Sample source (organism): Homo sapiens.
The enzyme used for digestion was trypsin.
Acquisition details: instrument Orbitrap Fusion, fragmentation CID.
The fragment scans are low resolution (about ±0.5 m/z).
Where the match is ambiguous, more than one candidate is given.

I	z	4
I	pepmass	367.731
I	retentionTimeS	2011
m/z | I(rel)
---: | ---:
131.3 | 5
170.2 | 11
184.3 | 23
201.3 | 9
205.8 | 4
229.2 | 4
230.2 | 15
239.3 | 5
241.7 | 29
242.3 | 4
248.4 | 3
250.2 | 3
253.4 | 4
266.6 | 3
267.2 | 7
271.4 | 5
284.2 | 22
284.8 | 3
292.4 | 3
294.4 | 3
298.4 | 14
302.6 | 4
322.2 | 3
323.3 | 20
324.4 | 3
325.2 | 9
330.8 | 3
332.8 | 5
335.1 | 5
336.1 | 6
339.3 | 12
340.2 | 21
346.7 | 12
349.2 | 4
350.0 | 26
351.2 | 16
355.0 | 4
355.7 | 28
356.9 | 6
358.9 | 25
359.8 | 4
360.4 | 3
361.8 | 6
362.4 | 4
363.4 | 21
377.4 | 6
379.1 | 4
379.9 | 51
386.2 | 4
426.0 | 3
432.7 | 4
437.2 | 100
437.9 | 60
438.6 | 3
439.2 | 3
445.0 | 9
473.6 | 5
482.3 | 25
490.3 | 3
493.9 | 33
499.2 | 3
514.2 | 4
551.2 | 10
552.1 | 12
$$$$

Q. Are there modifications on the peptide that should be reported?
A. Yes, the peptide carries a TMT 6/10/11-plex tag on the N-terminus and a TMT 6/10/11-plex tag on K7.

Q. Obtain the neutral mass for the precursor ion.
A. With 1.00728 as the proton mass, (m/z − 1.00728) × 4 = 1466.895 Da.

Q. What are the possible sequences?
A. [+229.1629]-HDLDIIK[+229.1629]R
Estimated probability: 98%

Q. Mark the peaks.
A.
| m/z | ion |
|---|---|
| 184.3 | b1++ |
| 241.7 | b2++ |
| 298.4 | b3++ |
| 323.3 | y3++ |
| 339.3 | a1+ |
| 346.7 | b4-H2O++ |
| 355.7 | b4++ |
| 363.4 | prec-H2O++++ |
| 379.9 | y4++ |
| 437.2 | y5++ |
| 482.3 | b2+ |
| 493.9 | y6++ |
| 551.2 | y7++ |

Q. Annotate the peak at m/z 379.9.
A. The peak at m/z 379.9 is assigned to y4++, which represents the last 4 residues (IIKR), charge 2+.

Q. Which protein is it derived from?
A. Ran-binding protein 6 (RANBP6, O60518), residues 176 to 183.